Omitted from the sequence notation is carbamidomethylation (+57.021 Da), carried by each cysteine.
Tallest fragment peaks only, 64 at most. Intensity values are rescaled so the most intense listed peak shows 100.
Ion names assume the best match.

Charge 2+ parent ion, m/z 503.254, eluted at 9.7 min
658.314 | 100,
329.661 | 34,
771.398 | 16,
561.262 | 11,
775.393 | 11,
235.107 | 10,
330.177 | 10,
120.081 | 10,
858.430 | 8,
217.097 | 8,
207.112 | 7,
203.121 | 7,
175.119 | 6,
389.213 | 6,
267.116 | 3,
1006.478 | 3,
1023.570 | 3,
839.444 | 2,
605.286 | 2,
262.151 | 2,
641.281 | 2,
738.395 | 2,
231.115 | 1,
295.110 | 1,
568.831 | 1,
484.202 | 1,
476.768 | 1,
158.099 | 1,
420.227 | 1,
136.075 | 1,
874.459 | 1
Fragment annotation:
* 175.12 = y1
* 389.21 = y3
* 561.26 = y5
* 658.31 = y6
* 329.66 = y6^2
* 771.40 = y7
* 858.43 = y8
* 235.11 = b2
* 217.10 = b2-H2O
* 330.18 = b3-H2O
* 207.11 = a2
* 484.20 = int(PGDVD)
* 120.08 = imm F
ID: FSLPGDVDR
Probability: 99%
Modifications: none
Calculated mass: 1004.4927 Da
Matched intensity: 83%
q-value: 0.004
Residues whose order the peaks leave open: G5-D6, V7-D8

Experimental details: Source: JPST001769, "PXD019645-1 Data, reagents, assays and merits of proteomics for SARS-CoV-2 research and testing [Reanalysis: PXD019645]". Cell line proteomes, likely fractionated for deep coverage and in part stable isotope labelled; LC-MS/MS on Orbitrap Fusion Lumos; reprocessed with MaxQuant. The digestion used trypsin. Note that the instrument was Orbitrap Fusion Lumos.